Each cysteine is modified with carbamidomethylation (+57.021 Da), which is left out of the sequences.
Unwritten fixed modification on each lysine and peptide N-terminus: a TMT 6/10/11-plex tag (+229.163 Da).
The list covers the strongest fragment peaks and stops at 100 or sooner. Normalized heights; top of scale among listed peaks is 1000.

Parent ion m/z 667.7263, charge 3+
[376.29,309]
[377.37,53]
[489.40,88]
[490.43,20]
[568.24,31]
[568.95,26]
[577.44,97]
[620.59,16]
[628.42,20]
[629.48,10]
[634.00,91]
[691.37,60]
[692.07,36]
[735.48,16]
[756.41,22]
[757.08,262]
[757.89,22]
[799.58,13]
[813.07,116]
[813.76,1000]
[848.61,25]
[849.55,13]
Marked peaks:
y1 +K: 376.29
y2 +I: 489.40
y4 +DM: 735.48
y5 +L: 848.61
b4: 628.42
b9^2: 577.44
b10^2 +L: 634.00
b11^2 +D: 691.37
b12^2 +M: 757.08
b13^2 +I: 813.76
y1 M+1: 377.37
y2 M+1: 490.43
b4 M+1: 629.48
y5 M+1: 849.55
Potential peptides: {"GELVPLDTVLDMIK": "90%"}
Mods: only the fixed ones
Monoisotopic mass: 2000.1633 Da
Error: -3.1 ppm
Backbone bonds with an ion: 6 of 13
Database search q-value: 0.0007
From protein: Adenylate kinase isoenzyme 1 (AK1, A0A671VBF9)
Protein positions: 80-93
Taxon: Sparus aurata

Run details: Sample organism: Sparus aurata. Peptides were produced with trypsin as the protease. For these spectra the fragmentation method was CID. The fragment scans are low resolution (about ±0.5 m/z).